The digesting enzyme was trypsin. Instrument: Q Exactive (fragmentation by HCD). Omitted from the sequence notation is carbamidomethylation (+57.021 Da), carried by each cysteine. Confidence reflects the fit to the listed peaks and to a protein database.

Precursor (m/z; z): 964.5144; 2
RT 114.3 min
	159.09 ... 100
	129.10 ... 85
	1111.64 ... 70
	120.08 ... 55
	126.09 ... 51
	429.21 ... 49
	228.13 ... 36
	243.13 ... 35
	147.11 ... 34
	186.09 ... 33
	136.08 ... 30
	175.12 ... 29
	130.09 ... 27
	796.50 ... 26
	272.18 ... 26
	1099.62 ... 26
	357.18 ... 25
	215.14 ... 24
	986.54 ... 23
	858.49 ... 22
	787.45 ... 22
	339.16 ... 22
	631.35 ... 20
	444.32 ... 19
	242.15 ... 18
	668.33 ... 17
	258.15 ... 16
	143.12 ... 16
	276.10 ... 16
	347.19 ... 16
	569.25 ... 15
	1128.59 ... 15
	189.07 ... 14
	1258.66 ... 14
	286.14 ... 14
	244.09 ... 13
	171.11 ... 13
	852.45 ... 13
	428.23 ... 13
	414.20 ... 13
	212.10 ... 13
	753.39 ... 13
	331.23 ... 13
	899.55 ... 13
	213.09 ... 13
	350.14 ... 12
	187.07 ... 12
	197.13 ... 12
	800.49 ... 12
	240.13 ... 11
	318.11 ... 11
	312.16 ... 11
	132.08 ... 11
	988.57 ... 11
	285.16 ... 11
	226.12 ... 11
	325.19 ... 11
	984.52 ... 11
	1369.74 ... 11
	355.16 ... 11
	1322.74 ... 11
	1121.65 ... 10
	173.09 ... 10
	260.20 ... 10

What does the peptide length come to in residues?
16 residues long.

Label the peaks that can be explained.
129.10,y1-H2O
130.09,y1-NH3
147.11,y1
159.09,imm(W)
215.14,a2
243.13,b2
260.20,y2
312.16,int PDV
331.23,y3
339.16,int VEQ-H2O
357.18,int VEQ
428.23,int WIQ
429.21,b3
444.32,y4
668.33,int PDVEQV
753.39,b6-CH4SO
800.49,y7
899.55,y8
1111.64,y10
1258.66,y11
1322.74,y12-CH4SO

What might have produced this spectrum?
IEWIQM[+15.9949]PDVEQVLALK, probability 0.99